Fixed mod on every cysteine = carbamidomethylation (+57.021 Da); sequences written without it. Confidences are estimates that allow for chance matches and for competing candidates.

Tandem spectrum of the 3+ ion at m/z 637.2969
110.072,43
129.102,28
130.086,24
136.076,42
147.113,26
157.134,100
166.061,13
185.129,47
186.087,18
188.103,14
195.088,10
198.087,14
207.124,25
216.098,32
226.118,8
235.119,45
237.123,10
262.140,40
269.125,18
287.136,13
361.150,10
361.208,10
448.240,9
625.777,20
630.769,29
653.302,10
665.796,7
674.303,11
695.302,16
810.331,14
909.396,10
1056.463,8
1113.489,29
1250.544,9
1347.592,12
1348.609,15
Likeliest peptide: LANTYPHGFVDCSSVDK, probability 0.99
Modifications: only the fixed ones
Calculated monoisotopic mass: 1908.8676 Da
Error: +0.7 ppm
Matched intensity: 89%
Source protein: Lactoperoxidase (Lpo, A0ABK0KX43)
Position in protein: 739-755
Measured neutral mass: 1908.869 Da
Cleavage: one end was not made by the enzyme
Residues whose order the peaks leave open: L1-A2, N3-Y5, C12-S13
What each peak is:
147.113  y1
262.140  y2
361.208  y3
448.240  y4
695.302  y6
810.331  y7
909.396  y8
1056.463  y9
1113.489  y10
1250.544  y11
625.777  y11 2+
1347.592  y12
674.303  y12 2+
185.129  b2
129.102  y1-H2O
130.086  y1-NH3
665.796  y12-NH3 2+
157.134  a2
186.087  int(AN)
188.103  int(NT-CO)
195.088  int(HG)
198.087  int(NT-H2O)
207.124  int(PH-CO)
216.098  int(NT)
235.119  int(PH)
269.125  int(ANT-H2O)
287.136  int(ANT)
653.302  int(PHGFVD)
110.072  imm. H
136.076  imm. Y

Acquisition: Organism of origin: Rattus norvegicus. Digest: trypsin.